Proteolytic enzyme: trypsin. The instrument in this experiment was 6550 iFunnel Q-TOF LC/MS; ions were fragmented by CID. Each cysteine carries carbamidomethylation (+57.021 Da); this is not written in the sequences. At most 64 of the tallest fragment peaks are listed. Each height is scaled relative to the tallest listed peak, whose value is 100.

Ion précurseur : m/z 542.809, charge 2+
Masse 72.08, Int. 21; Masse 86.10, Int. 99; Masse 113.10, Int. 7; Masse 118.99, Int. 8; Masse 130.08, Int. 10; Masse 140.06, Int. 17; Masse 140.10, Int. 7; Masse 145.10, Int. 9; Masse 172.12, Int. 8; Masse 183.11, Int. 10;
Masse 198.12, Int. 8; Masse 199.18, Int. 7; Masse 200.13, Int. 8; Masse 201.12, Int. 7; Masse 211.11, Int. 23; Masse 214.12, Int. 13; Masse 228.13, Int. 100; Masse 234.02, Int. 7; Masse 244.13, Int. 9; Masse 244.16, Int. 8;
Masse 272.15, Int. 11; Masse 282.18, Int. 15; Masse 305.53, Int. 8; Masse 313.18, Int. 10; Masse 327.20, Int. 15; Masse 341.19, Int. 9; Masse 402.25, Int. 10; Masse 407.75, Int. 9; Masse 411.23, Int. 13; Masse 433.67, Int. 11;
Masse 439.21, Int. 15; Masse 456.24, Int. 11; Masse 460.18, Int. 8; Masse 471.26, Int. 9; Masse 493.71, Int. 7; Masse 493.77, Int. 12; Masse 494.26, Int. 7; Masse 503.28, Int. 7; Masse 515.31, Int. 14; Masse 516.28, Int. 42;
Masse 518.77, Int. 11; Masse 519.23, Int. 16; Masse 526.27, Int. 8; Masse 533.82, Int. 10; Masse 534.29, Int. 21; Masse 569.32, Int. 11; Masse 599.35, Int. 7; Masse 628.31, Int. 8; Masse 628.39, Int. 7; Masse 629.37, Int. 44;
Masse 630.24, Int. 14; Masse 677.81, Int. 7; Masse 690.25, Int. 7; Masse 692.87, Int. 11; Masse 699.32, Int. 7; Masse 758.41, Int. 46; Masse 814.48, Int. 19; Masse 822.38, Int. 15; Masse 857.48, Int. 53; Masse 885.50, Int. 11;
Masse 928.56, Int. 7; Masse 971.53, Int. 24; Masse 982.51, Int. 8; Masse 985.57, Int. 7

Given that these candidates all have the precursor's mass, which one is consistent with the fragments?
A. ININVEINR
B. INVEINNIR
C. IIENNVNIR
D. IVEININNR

INVEINNIR (B).

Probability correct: 99%
Fragment annotation: {"imm(V)": 72.08, "imm(L/I)": 86.10, "b2-NH3": 211.11, "int NV": 214.12, "b2": 228.13, "b3": 327.20, "y3": 402.25, "b4-NH3": 439.21, "b4": 456.24, "y4": 516.28, "precursor-NH3²⁺": 534.29, "b5": 569.32, "y5": 629.37, "y6": 758.41, "y7": 857.48, "y8": 971.53}